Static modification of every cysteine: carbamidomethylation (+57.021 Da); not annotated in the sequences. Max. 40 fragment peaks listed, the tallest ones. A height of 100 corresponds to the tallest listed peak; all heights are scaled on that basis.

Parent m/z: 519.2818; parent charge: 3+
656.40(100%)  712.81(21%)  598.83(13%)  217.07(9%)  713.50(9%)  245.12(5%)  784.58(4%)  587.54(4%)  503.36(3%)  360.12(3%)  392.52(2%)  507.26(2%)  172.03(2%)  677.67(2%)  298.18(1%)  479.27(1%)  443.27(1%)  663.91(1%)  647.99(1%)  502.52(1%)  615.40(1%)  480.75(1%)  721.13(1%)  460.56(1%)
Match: MLDFEK[Label:13C(6)15N(2)]PLFEIR[Label:13C(6)15N(4)] - very strong
Formula: C60[13C]12H112N10[15N]6O19S
Monoisotopic mass: 1554.8235 Da
Precursor mass error: +0.0 ppm
Bonds covered: 5 of 11
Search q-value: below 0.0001
Protein's organism: Staphylococcus aureus
Measured neutral mass: 1554.824 Da
Order not shown by the fragments: E5-K6, P7-R12
Annotated peaks:
| m/z | ion |
|---|---|
| 784.58 | y6+ |
| 392.52 | y6++ |
| 598.83 | y9++ |
| 656.40 | y10++ |
| 712.81 | y11++ |
| 245.12 | b2+ |
| 360.12 | b3+ |
| 507.26 | b4+ |
| 217.07 | a2+ |

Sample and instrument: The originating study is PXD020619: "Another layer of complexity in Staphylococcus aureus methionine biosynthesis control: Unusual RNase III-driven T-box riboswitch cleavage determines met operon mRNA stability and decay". The sample originates from Staphylococcus aureus subsp. aureus str. Newman. Peptides were generated by digestion with trypsin. Expect fragment mass errors of up to 0.5 m/z.